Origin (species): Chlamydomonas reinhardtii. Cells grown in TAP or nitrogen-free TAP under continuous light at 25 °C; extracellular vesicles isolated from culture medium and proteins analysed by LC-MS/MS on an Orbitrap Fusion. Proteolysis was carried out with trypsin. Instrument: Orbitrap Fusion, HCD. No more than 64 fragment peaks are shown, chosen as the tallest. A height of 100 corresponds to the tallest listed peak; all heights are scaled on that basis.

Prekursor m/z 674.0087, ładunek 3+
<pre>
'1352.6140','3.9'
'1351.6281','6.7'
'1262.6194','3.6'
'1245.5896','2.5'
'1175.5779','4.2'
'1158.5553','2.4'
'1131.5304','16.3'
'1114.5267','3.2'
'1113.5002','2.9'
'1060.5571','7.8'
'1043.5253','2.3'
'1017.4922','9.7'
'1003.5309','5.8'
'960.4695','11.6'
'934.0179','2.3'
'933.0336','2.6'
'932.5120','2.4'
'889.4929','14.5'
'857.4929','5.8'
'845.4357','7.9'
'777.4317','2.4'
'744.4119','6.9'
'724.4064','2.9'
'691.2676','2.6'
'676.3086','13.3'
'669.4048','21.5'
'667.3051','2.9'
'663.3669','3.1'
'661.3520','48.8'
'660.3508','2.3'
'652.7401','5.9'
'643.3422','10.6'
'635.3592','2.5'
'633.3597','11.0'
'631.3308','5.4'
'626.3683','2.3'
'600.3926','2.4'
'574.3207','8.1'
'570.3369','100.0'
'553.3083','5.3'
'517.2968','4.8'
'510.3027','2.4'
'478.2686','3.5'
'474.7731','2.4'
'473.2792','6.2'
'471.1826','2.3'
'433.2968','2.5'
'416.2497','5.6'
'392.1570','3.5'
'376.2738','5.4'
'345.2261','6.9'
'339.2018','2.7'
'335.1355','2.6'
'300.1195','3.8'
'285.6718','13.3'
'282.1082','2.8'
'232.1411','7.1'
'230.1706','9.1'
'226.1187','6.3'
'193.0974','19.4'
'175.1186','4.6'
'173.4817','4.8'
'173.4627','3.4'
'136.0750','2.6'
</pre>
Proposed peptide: not identified
Measured neutral mass: 2019.004 Da